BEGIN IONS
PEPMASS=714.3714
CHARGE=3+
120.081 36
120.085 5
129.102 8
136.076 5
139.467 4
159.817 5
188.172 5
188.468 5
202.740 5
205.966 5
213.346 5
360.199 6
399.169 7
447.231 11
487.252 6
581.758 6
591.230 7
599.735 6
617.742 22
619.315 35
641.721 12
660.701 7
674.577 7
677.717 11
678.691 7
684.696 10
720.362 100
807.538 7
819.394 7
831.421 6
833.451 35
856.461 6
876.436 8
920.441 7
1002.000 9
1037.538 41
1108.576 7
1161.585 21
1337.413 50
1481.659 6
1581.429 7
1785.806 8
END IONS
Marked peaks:
ion	m/z
y3	360.199
y4	447.231
y6	619.315
y7	720.362
y8	833.451
y10	1037.538
y11	1108.576
b5	487.252
b9	920.441
b12	1161.585
imm F	120.081
imm Y	136.076
Proposed peptides:
#1 TGSLQGVYNLAGFITTASGQR, confident
Modified residues: none; Elemental formula: C93H149N27O31; Mass error: +0.5 ppm; Cleavages seen: 10 of 20; Measured neutral mass: 2140.092 Da

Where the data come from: Proteins were subjected to digestion with trypsin. The instrument in this experiment was Orbitrap Fusion Lumos. Multiply charged fragments may be listed at their singly charged m/z, since the data were charge-deconvoluted.